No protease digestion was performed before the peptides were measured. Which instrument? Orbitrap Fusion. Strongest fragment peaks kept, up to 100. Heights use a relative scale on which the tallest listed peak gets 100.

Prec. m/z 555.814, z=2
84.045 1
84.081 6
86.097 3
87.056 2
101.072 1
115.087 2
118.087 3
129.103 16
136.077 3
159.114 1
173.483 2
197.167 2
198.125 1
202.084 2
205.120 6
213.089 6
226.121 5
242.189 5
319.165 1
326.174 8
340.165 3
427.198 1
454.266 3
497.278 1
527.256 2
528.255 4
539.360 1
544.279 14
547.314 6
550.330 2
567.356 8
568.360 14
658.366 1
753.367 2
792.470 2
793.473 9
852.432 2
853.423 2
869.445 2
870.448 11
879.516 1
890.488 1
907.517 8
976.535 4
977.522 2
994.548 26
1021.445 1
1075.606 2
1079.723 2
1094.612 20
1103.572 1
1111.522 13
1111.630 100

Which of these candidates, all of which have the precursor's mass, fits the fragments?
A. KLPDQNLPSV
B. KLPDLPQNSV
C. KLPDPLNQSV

Option B, KLPDLPQNSV. The b and y ions that match come to 6 for A, 10 for B and 6 for C.

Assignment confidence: 0.99
Fragment annotation: [(84.05, "immonium Q-NH3"), (84.08, "immonium K-NH3"), (86.10, "immonium L/I"), (87.06, "immonium N"), (101.07, "immonium Q"), (118.09, "y(1)"), (205.12, "y(2)"), (242.19, "b(2)"), (319.17, "y(3)"), (454.27, "b(4)"), (497.28, "b(9)++"), (527.26, "y(5)-NH3"), (539.36, "a(5)"), (544.28, "y(5)"), (550.33, "b(5)-NH3"), (567.36, "b(5)"), (792.47, "b(7)"), (869.45, "y(8)")]